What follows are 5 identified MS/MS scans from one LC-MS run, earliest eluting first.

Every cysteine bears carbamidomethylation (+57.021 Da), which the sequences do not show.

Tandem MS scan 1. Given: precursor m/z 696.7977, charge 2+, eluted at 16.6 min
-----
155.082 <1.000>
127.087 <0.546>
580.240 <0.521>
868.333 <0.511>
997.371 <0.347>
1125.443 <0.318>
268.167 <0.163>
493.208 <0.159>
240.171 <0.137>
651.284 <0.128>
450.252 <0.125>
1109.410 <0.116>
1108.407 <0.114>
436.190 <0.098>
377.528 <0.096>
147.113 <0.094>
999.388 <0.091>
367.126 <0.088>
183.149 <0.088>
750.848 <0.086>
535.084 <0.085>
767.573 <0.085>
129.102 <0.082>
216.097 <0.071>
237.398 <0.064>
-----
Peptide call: GPIQEGCASGCEK, almost certain
Modified residues: only the fixed ones
Monoisotopic mass: 1391.5810 Da
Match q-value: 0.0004
Explained peaks:
-----
155.082 <1.000> b2
127.087 <0.546> a2
580.240 <0.521> y5
868.333 <0.511> y8
997.371 <0.347> y9
1125.443 <0.318> y10
268.167 <0.163> b3
493.208 <0.159> y4
240.171 <0.137> a3
651.284 <0.128> y6
450.252 <0.125> ?
1109.410 <0.116> y10-NH3 isotope
1108.407 <0.114> y10-NH3
436.190 <0.098> y3
377.528 <0.096> ?
147.113 <0.094> y1
999.388 <0.091> ?
367.126 <0.088> ?
183.149 <0.088> ?
750.848 <0.086> ?
535.084 <0.085> ?
767.573 <0.085> ?
129.102 <0.082> y1-H2O
216.097 <0.071> int(ASG)
237.398 <0.064> ?
-----

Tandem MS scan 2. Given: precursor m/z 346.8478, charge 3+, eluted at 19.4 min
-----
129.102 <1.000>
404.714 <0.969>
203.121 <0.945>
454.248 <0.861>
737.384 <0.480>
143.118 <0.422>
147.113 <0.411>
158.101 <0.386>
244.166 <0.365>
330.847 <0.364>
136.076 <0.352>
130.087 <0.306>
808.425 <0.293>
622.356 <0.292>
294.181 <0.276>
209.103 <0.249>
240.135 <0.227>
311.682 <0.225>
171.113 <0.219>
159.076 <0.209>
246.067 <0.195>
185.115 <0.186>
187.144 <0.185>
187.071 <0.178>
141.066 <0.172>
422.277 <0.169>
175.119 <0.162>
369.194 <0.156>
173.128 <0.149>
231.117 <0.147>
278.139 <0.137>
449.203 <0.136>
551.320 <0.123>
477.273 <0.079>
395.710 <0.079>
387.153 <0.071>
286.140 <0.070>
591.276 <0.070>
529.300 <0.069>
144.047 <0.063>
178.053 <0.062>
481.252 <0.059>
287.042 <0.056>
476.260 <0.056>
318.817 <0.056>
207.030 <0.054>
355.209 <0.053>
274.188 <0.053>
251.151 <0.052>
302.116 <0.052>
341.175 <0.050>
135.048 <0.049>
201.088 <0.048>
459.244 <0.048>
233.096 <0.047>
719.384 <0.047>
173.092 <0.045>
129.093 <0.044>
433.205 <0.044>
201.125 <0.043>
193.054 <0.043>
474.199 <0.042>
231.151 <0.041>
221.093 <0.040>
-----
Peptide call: MVADAEKFK, almost certain
Modified residues: none
Monoisotopic mass: 1037.5216 Da
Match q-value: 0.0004
Explained peaks:
-----
129.102 <1.000> y1-H2O
404.714 <0.969> y7++
203.121 <0.945> a2
454.248 <0.861> y8++
737.384 <0.480> y6
143.118 <0.422> int(VA-CO)
147.113 <0.411> y1
158.101 <0.386> ?
244.166 <0.365> ?
330.847 <0.364> ?
136.076 <0.352> ?
130.087 <0.306> y1-NH3
808.425 <0.293> y7
622.356 <0.292> y5
294.181 <0.276> y2
209.103 <0.249> ?
240.135 <0.227> ?
311.682 <0.225> y5++
171.113 <0.219> int(VA)
159.076 <0.209> int(AD-CO)
246.067 <0.195> ?
185.115 <0.186> ?
187.144 <0.185> ?
187.071 <0.178> int(AD)
141.066 <0.172> ?
422.277 <0.169> y3
175.119 <0.162> ?
369.194 <0.156> y6++
173.128 <0.149> ?
231.117 <0.147> b2
278.139 <0.137> ?
449.203 <0.136> ?
551.320 <0.123> y4
477.273 <0.079> ?
395.710 <0.079> y7-H2O++
387.153 <0.071> int(ADAE)
286.140 <0.070> int(VAD)
591.276 <0.070> ?
529.300 <0.069> ?
144.047 <0.063> ?
178.053 <0.062> ?
481.252 <0.059> ?
287.042 <0.056> ?
476.260 <0.056> ?
318.817 <0.056> ?
207.030 <0.054> ?
355.209 <0.053> ?
274.188 <0.053> ?
251.151 <0.052> ?
302.116 <0.052> ?
341.175 <0.050> p-NH3+++
135.048 <0.049> ?
201.088 <0.048> int(AE)
459.244 <0.048> ?
233.096 <0.047> ?
719.384 <0.047> ?
173.092 <0.045> int(AE-CO)
129.093 <0.044> ?
433.205 <0.044> ?
201.125 <0.043> ?
193.054 <0.043> ?
474.199 <0.042> ?
231.151 <0.041> ?
221.093 <0.040> ?
-----

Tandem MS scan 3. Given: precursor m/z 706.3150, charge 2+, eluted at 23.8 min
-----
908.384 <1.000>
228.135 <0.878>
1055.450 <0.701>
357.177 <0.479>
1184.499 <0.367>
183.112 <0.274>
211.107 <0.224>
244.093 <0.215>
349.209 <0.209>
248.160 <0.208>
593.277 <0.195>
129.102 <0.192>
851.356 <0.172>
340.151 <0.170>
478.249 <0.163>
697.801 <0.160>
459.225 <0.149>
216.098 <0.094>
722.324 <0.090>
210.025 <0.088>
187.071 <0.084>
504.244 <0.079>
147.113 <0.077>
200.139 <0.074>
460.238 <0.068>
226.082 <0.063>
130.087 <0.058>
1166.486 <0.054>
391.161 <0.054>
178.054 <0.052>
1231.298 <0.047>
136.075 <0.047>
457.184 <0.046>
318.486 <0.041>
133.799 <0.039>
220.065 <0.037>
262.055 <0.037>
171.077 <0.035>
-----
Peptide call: LNEFGEEDETTK, almost certain
Modified residues: none
Monoisotopic mass: 1410.6151 Da
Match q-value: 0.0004
Explained peaks:
-----
908.384 <1.000> y8
228.135 <0.878> b2
1055.450 <0.701> y9
357.177 <0.479> b3
1184.499 <0.367> y10
183.112 <0.274> ?
211.107 <0.224> b2-NH3
244.093 <0.215> int(NE)
349.209 <0.209> y3
248.160 <0.208> y2
593.277 <0.195> y5
129.102 <0.192> y1-H2O
851.356 <0.172> y7
340.151 <0.170> b3-NH3
478.249 <0.163> y4
697.801 <0.160> p-NH3++
459.225 <0.149> ?
216.098 <0.094> int(NE-CO)
722.324 <0.090> y6
210.025 <0.088> ?
187.071 <0.084> int(GE)
504.244 <0.079> b4
147.113 <0.077> y1
200.139 <0.074> a2
460.238 <0.068> y4-H2O
226.082 <0.063> int(NE-H2O)
130.087 <0.058> y1-NH3
1166.486 <0.054> y10-H2O
391.161 <0.054> int(NEF)
178.054 <0.052> ?
1231.298 <0.047> ?
136.075 <0.047> ?
457.184 <0.046> ?
318.486 <0.041> ?
133.799 <0.039> ?
220.065 <0.037> ?
262.055 <0.037> ?
171.077 <0.035> ?
-----

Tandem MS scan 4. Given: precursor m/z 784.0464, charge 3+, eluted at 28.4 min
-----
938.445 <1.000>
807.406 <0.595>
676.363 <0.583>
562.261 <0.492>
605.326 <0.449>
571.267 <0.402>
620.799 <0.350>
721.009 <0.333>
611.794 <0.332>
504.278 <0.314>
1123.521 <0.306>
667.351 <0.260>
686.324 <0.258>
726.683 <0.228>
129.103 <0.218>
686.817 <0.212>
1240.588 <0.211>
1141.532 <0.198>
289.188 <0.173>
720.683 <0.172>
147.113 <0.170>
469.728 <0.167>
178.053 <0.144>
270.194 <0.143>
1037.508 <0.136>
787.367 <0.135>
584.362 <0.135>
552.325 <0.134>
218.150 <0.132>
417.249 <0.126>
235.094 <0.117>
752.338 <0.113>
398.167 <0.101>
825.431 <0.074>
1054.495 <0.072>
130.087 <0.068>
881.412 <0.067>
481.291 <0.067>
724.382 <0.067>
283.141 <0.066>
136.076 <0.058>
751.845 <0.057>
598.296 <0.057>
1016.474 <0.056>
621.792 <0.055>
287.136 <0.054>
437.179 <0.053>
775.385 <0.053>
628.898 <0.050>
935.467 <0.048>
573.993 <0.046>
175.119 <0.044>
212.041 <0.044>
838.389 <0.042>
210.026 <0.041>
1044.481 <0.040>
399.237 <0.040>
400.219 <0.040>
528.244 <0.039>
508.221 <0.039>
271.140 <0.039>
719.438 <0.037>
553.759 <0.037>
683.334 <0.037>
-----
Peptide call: RLPNADGTDNSVMM[Oxidation]ATSQAAKR, highly likely; or RLPNADGTDNSVM[Oxidation]MATSQAAKR, less likely
Too few site-determining ions to place the modification firmly.
Modified residues: oxidation on M14
Monoisotopic mass: 2349.1165 Da
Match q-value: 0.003
Explained peaks under the best match:
-----
938.445 <1.000> ?
807.406 <0.595> b8-H2O
676.363 <0.583> ?
562.261 <0.492> b11-H2O++
605.326 <0.449> ?
571.267 <0.402> b11++
620.799 <0.350> b12++
721.009 <0.333> ?
611.794 <0.332> b12-H2O++
504.278 <0.314> ?
1123.521 <0.306> b11-H2O
667.351 <0.260> b6
686.324 <0.258> b13++
726.683 <0.228> ?
129.103 <0.218> ?
686.817 <0.212> ?
1240.588 <0.211> b12
1141.532 <0.198> b11
289.188 <0.173> ?
720.683 <0.172> ?
147.113 <0.170> ?
469.728 <0.167> ?
178.053 <0.144> ?
270.194 <0.143> b2
1037.508 <0.136> ?
787.367 <0.135> ?
584.362 <0.135> ?
552.325 <0.134> b5
218.150 <0.132> ?
417.249 <0.126> ?
235.094 <0.117> ?
752.338 <0.113> ?
398.167 <0.101> int(PNAD)
825.431 <0.074> b8
1054.495 <0.072> b10
130.087 <0.068> ?
881.412 <0.067> ?
481.291 <0.067> b4
724.382 <0.067> b7
283.141 <0.066> int(PNA)
136.076 <0.058> ?
751.845 <0.057> ?
598.296 <0.057> ?
1016.474 <0.056> ?
621.792 <0.055> ?
287.136 <0.054> int(SQA)
437.179 <0.053> ?
775.385 <0.053> ?
628.898 <0.050> ?
935.467 <0.048> ?
573.993 <0.046> ?
175.119 <0.044> y1
212.041 <0.044> ?
838.389 <0.042> ?
210.026 <0.041> ?
1044.481 <0.040> ?
399.237 <0.040> int(QAAK)
400.219 <0.040> ?
528.244 <0.039> ?
508.221 <0.039> ?
271.140 <0.039> int(QAA)
719.438 <0.037> ?
553.759 <0.037> ?
683.334 <0.037> ?
-----

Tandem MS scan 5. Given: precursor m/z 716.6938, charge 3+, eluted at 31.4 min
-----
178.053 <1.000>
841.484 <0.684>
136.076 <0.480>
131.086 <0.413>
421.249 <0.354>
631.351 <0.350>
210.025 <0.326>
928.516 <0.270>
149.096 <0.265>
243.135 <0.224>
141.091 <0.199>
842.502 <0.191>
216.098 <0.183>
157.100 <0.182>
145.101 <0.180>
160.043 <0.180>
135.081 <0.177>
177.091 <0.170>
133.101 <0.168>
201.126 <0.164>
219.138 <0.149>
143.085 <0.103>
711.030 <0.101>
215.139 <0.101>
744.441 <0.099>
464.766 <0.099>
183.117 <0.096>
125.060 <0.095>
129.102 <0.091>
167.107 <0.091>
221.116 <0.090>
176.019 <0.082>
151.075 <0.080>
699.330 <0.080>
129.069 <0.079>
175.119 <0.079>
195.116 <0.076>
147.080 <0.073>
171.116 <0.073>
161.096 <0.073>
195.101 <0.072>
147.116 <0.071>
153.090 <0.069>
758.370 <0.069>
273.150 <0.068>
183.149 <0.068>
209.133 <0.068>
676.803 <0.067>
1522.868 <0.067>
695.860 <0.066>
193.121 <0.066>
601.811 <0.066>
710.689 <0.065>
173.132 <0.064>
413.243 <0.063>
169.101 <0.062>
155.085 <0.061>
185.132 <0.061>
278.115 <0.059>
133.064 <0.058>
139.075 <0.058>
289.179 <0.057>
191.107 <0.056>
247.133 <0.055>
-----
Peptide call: IENTSNVYNGQSPISQQIR, highly likely
Modified residues: none
Monoisotopic mass: 2147.0607 Da
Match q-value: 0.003
Explained peaks:
-----
178.053 <1.000> ?
841.484 <0.684> y7
136.076 <0.480> immonium Y
131.086 <0.413> ?
421.249 <0.354> y7++
631.351 <0.350> y5
210.025 <0.326> ?
928.516 <0.270> y8
149.096 <0.265> ?
243.135 <0.224> b2
141.091 <0.199> ?
842.502 <0.191> ?
216.098 <0.183> ?
157.100 <0.182> ?
145.101 <0.180> ?
160.043 <0.180> ?
135.081 <0.177> ?
177.091 <0.170> ?
133.101 <0.168> ?
201.126 <0.164> ?
219.138 <0.149> ?
143.085 <0.103> ?
711.030 <0.101> p-NH3+++
215.139 <0.101> a2
744.441 <0.099> y6
464.766 <0.099> y8++
183.117 <0.096> ?
125.060 <0.095> ?
129.102 <0.091> ?
167.107 <0.091> ?
221.116 <0.090> ?
176.019 <0.082> ?
151.075 <0.080> ?
699.330 <0.080> ?
129.069 <0.079> ?
175.119 <0.079> y1
195.116 <0.076> ?
147.080 <0.073> ?
171.116 <0.073> ?
161.096 <0.073> ?
195.101 <0.072> ?
147.116 <0.071> ?
153.090 <0.069> ?
758.370 <0.069> b7
273.150 <0.068> ?
183.149 <0.068> ?
209.133 <0.068> ?
676.803 <0.067> ?
1522.868 <0.067> ?
695.860 <0.066> y12++
193.121 <0.066> ?
601.811 <0.066> ?
710.689 <0.065> p-H2O+++
173.132 <0.064> ?
413.243 <0.063> ?
169.101 <0.062> ?
155.085 <0.061> ?
185.132 <0.061> ?
278.115 <0.059> ?
133.064 <0.058> ?
139.075 <0.058> ?
289.179 <0.057> ?
191.107 <0.056> ?
247.133 <0.055> ?
-----

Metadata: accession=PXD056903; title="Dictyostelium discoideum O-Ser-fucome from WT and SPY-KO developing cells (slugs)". The sample was prepared from Dictyostelium discoideum. Experimental condition: strain: AX3; genotype: wild type; treatment: immunoprecipitation with anti-O-Ser-fucose antibody; extract: anti-FOS immunoprecipitate. enzyme=trypsin. The measurements used Q Exactive Plus as the mass spectrometer and HCD for fragmentation.